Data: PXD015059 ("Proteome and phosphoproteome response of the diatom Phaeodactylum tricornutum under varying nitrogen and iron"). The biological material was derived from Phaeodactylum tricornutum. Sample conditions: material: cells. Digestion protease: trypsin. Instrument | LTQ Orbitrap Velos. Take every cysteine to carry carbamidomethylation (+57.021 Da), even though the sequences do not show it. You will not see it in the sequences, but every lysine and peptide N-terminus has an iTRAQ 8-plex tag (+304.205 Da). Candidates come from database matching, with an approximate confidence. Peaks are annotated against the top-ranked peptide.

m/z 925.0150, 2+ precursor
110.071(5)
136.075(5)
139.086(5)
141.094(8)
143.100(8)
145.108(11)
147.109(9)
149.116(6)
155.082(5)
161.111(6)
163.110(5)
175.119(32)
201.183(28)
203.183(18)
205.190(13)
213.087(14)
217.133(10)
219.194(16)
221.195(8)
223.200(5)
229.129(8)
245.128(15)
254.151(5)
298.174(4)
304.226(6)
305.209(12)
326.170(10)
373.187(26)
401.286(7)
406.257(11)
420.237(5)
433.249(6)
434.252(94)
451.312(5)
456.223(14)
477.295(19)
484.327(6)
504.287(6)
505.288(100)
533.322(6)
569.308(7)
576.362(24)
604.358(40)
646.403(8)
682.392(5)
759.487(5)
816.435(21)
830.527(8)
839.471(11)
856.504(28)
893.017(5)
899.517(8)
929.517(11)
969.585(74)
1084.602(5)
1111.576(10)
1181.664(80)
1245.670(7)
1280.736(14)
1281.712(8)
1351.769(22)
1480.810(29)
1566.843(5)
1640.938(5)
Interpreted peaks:
mz,ion
175.12,y1
401.29,y3
1245.67,y10
434.25,b1
505.29,b2
604.36,b3
816.44,b5
929.52,b6
856.50,y7-CH4SO
969.59,y8-CH4SO
1084.60,y9-CH4SO
1181.66,y10-CH4SO
1280.74,y11-CH4SO
1351.77,y12-CH4SO
406.26,a1
477.30,a2
576.36,a3
326.17,PDI internal
373.19,PFQ internal
305.21,tag ion
Interpretation: EAVPDIPFQM(ox)LLR
Confidence: 0.99
Modifications: oxidation on M10
Precursor mass error: +1.7 ppm
Intensity explained: 62%
Bond coverage: 7 of 12
Source protein: pyruvate carboxylase (PYC1, B7GBG1)
Location: 694-706
Precursor neutral mass: 1848.015 Da
Stretches of unproven order: P4-D5, P7-M10